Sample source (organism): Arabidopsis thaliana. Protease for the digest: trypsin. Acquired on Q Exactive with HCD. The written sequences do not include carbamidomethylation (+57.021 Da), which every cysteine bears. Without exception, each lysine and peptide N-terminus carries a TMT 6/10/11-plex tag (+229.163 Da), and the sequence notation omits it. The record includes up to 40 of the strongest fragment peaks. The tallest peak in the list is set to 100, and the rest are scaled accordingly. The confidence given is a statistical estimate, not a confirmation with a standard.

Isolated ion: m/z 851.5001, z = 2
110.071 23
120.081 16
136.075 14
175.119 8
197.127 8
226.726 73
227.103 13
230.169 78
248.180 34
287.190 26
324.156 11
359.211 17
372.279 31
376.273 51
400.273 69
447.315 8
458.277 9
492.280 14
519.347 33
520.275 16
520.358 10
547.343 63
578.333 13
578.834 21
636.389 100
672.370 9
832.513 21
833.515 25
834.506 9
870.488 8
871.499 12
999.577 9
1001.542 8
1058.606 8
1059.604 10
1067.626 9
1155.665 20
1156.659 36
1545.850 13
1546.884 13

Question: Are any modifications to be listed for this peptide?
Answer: Nope.

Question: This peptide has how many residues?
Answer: The peptide is 11 residues long.

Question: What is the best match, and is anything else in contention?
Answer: GLFPPEPVPYK, secure, 99%

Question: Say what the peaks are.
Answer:
y1	376.273
y3	636.389
y5	832.513
y7	1058.606
y8	1155.665
y8^2	578.333
b1	287.190
b2	400.273
b3	547.343
b6	870.488
a2	372.279
a3	519.347
internal PV	197.127
internal PE	227.103
internal PPE	324.156
internal PPEPV	520.275
imm. F	120.081
imm. Y	136.075
intact tag	230.169
a3 M+1	520.358
y7 M+1	1059.604

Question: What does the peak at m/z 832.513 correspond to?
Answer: The identity of the m/z 832.513 peak is y5: the last 5 residues (PVPYK), charge 1+.

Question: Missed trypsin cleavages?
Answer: Missed cleavages: none.

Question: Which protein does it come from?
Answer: Zeta-carotene desaturase, chloroplastic/chromoplastic (ZDS1, Q38893), residues 43 to 53 (not unique: other genes encoding it, 1).

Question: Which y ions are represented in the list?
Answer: y1, y3, y5, y7 and y8.